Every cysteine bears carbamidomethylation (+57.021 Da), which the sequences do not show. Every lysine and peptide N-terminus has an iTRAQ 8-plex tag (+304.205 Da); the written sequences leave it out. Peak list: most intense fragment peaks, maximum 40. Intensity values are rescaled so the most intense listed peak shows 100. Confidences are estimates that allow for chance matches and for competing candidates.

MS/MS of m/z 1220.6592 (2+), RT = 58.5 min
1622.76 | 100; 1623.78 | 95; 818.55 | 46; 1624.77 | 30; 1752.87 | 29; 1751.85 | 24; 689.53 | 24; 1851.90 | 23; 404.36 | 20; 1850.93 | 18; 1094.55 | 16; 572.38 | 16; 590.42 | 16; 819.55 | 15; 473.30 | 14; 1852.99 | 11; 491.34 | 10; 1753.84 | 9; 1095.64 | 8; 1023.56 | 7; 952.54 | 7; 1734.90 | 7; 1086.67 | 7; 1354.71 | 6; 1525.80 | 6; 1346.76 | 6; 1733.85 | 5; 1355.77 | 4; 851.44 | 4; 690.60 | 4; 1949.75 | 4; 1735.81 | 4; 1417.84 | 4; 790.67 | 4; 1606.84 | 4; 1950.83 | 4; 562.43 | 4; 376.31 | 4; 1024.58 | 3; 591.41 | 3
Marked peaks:
- y7, 851.44
- y8, 952.54
- y9, 1023.56
- y10, 1094.55
- y12, 1354.71
- y14, 1525.80
- y15, 1622.76
- y16, 1751.85
- y17, 1850.93
- b1, 404.36
- b2, 491.34
- b3, 590.42
- b4, 689.53
- b5, 818.55
- b8, 1086.67
- b10, 1346.76
- b11, 1417.84
- y16-H2O, 1733.85
- y16-NH3, 1734.90
- b2-H2O, 473.30
- b3-H2O, 572.38
- a1, 376.31
- a3, 562.43
- a5, 790.67
- b3 13C, 591.41
- b4 13C, 690.60
- b5 13C, 819.55
- y9 13C, 1024.58
- y10 13C, 1095.64
- y12 13C, 1355.77
- y15 13C, 1623.78
- y16-NH3 13C, 1735.81
- y16 13C, 1752.87
- y17 13C, 1851.90
Peptide: VSVVEPGNFIAATSLYSPER (very strong, 99%)
Monoisotopic mass: 2439.2952 Da
Mass error: +3.5 ppm
Cleavages seen: 11 of 19
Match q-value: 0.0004
From protein: D-beta-hydroxybutyrate dehydrogenase, mitochondrial (Bdh1, P29147)
Location: 233-252
Neutral mass: 2439.304 Da
Order not shown by the fragments: G7-N8, F9-I10, S14-R20

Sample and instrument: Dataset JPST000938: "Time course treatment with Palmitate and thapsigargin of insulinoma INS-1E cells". The sample was taken from Rattus rattus. Enzyme used for proteolysis: trypsin. Fragment spectra were generated by CID and measured on LTQ Orbitrap Velos. MS2 resolution: low (0.5 m/z tolerance).